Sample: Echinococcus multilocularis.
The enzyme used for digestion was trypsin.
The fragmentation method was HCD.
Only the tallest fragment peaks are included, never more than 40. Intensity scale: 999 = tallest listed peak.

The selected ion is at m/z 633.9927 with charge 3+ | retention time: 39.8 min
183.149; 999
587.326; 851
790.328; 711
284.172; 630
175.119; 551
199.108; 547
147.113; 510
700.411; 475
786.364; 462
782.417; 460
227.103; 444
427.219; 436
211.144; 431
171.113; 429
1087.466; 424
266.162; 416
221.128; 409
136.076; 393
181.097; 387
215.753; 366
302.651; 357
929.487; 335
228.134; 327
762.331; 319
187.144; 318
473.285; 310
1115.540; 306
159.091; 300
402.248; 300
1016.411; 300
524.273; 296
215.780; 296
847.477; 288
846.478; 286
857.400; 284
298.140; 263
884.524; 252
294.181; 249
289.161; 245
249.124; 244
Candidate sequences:
  RWDTC[Carbamidomethyl]APEALINAIGGR | probable
Modified residues: carbamidomethylation on C5 | Share of listed intensity explained: 35% | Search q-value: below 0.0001 | Taxon: Echinococcus multilocularis | Order not fixed by the main ion series: R1-A6, P7-E8
What each peak is:
m/z 587.326: y6
m/z 790.328: b6
m/z 175.119: y1
m/z 700.411: y7
m/z 1087.466: b9
m/z 228.134: internal IGG
m/z 762.331: a6
m/z 473.285: y5
m/z 159.091: Imm-W
m/z 402.248: y4
m/z 1016.411: b8
m/z 298.140: internal APE
m/z 884.524: y9
m/z 289.161: y3